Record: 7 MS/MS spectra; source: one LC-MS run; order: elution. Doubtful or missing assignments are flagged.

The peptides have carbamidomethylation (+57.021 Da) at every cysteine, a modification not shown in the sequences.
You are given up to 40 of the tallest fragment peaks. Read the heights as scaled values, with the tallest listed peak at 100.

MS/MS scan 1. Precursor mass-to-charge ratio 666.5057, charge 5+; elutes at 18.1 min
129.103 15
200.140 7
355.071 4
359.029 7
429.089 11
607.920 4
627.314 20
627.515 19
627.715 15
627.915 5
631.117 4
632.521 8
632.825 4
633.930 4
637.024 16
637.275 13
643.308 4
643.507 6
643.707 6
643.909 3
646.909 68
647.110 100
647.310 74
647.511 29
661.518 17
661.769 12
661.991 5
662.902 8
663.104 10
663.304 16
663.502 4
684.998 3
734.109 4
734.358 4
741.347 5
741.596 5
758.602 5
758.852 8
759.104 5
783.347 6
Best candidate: not identified

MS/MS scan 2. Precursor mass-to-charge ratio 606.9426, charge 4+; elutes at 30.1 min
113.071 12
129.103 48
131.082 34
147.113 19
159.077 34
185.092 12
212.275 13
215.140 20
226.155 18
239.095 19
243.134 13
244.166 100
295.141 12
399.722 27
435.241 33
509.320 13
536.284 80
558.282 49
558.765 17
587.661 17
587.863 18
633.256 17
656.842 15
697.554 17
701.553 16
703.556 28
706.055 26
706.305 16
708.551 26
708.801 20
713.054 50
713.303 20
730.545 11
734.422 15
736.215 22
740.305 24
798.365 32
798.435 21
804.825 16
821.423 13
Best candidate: unknown

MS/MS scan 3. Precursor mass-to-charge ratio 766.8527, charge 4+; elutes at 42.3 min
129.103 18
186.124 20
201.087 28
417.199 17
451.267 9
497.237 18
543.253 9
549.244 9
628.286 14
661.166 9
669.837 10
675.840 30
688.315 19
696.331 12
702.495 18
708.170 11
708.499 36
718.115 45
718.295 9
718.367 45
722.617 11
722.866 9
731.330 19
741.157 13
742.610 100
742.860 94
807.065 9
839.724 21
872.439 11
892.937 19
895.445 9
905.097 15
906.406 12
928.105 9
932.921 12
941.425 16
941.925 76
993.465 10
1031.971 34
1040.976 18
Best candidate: unidentified

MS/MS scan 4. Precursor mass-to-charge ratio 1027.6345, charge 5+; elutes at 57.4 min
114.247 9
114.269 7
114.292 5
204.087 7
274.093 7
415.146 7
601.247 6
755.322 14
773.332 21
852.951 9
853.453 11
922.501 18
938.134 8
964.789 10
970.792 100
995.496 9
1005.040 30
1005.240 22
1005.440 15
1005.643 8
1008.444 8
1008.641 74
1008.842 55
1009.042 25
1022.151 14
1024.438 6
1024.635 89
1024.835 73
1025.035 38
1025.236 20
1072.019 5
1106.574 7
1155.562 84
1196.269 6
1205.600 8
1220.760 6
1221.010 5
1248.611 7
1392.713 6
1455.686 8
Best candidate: no reliable match

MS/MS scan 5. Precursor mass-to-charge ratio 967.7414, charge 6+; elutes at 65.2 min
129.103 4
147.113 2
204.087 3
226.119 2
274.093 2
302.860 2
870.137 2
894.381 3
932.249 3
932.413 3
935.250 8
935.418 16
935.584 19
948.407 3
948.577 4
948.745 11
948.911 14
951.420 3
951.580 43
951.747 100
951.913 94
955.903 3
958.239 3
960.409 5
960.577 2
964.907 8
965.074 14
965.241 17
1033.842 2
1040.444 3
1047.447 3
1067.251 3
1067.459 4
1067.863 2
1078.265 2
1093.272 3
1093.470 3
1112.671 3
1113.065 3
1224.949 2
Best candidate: not identified

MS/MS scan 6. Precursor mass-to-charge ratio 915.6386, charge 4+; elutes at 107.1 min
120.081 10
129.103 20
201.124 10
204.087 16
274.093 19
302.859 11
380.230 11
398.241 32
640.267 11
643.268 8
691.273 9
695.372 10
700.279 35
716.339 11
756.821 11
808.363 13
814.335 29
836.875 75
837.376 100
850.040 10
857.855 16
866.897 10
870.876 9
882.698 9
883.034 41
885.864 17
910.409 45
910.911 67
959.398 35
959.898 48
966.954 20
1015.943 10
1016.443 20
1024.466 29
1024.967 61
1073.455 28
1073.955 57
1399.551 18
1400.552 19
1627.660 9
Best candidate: not identified

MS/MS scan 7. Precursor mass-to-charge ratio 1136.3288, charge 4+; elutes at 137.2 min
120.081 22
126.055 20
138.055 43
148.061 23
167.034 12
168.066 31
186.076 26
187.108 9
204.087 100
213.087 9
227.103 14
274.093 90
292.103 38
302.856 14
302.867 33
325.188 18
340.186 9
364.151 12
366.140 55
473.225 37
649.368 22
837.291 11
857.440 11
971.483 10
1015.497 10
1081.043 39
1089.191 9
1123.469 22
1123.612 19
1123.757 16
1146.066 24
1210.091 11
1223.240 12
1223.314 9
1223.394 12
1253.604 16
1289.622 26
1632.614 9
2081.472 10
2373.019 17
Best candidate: not identified

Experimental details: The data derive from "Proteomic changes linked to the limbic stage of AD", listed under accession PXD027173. Sample from Homo sapiens. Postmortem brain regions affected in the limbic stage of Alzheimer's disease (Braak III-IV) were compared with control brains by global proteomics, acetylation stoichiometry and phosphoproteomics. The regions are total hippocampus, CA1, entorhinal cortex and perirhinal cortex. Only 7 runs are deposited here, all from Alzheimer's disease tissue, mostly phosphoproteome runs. Sample conditions: material: brain tissue, entorhinal cortex; clinical group: Alzheimer's disease (Braak stage III-IV); extract: Fe(III)-IMAC phosphopeptide enrichment. Digestion enzyme: trypsin. Instrument and fragmentation method: Q Exactive HF, HCD.